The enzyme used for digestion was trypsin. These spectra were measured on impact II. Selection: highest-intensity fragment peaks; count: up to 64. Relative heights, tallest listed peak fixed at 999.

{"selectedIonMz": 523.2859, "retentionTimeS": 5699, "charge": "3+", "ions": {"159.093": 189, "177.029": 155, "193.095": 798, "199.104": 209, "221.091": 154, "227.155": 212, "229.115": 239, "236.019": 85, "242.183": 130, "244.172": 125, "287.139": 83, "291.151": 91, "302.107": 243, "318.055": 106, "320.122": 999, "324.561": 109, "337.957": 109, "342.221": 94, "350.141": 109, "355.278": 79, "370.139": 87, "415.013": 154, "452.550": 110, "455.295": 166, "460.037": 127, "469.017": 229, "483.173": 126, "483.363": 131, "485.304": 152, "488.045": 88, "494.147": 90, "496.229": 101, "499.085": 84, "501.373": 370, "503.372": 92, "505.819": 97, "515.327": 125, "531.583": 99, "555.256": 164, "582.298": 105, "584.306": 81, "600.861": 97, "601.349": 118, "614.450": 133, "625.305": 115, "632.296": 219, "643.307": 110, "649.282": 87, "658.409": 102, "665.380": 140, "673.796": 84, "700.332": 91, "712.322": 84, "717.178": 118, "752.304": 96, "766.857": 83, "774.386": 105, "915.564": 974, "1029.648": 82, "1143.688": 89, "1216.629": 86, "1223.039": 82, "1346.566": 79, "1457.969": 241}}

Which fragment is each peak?
y4	501.373
y5 +I	614.450
y7 +WD	915.564
y9 +DI	1143.688
y10++ +G	600.861
b2 +GY	221.091
y4-H2O	483.363
y8-H2O++	505.819
y11-H2O++	665.380
a2	193.095
internal FGD	320.122
imm(W)	159.093

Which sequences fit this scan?
1. GYFGDIWDIILKK - 0.99

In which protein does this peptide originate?
Fatty-acid amide hydrolase 1 (Faah, P97612), residues 525 to 537.

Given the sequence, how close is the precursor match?
The expected m/z is 523.2888, making the error -5.6 ppm.

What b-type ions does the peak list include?
b2.

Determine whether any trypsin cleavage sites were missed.
Yes; the enzyme missed 1, after K12.